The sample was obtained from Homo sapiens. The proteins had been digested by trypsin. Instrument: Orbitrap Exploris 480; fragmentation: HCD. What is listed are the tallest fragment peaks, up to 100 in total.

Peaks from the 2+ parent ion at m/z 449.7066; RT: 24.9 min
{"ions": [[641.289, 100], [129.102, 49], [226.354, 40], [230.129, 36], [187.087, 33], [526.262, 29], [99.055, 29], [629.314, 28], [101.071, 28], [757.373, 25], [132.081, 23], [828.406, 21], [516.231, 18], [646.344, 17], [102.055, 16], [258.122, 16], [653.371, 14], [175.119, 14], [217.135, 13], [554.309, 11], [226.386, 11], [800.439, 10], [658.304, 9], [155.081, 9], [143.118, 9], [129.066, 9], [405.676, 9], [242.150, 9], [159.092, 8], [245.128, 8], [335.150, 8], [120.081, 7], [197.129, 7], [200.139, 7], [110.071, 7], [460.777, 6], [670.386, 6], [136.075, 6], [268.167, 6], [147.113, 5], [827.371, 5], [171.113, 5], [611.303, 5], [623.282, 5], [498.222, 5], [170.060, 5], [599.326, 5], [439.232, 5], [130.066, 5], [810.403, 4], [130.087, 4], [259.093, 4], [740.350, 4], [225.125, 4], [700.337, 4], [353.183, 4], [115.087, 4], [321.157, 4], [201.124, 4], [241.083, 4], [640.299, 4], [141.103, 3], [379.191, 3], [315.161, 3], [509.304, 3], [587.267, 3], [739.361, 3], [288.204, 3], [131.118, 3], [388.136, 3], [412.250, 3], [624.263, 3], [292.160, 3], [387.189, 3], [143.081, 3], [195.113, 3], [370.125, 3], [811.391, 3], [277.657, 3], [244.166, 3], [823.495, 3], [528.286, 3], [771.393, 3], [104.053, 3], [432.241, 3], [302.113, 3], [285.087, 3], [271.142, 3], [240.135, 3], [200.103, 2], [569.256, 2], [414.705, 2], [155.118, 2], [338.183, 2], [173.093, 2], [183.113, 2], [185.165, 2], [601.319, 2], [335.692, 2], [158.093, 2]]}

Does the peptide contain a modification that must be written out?
No, none.

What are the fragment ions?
{"175.119": "y1", "338.183": "y2", "439.232": "y3", "526.262": "y4", "641.289": "y5", "827.371": "y6", "258.122": "b2", "158.093": "y1-NH3", "321.157": "y2-NH3", "623.282": "y5-H2O", "624.263": "y5-NH3", "405.676": "y6-NH3++", "230.129": "a2", "136.075": "Imm-Y", "159.092": "Imm-W"}

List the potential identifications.
1. AWDSTYR (prob. 99%)